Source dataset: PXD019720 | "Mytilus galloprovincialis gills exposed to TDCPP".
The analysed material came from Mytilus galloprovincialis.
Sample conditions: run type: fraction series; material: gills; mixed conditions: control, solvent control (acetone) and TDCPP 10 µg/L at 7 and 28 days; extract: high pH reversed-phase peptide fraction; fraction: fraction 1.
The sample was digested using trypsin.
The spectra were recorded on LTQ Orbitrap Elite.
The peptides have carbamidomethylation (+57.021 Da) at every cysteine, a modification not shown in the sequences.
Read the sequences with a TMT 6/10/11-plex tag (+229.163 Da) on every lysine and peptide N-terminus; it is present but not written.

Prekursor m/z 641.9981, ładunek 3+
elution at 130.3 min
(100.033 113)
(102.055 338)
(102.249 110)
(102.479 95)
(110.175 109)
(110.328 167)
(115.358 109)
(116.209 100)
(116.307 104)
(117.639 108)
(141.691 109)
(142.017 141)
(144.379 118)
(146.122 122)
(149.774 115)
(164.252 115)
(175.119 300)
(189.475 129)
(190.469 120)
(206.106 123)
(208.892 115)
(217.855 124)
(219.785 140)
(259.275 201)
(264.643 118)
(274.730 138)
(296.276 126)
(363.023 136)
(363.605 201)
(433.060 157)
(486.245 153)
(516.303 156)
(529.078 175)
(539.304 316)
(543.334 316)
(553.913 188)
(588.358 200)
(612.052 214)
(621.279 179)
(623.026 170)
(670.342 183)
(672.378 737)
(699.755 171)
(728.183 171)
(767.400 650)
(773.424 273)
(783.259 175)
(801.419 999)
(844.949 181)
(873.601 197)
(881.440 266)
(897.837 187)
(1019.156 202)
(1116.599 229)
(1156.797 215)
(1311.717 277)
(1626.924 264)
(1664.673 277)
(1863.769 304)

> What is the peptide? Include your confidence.
ALEEELENPMNIHR
Certainty: 0.99

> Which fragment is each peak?
175.119 = y(1); 539.304 = y(4); 670.342 = y(5); 767.400 = y(6); 881.440 = y(7); 543.334 = b(3); 672.378 = b(4); 801.419 = b(5); 773.424 = a(5); 102.055 = Imm-E

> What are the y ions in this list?
y1, y4, y5, y6 and y7.

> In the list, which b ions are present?
b3, b4 and b5.

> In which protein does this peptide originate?
Cilia- and flagella-associated protein 58 central coiled coil domain-containing protein (MGAL_10B051439, A0A8B6DNA9), residues 700 to 713.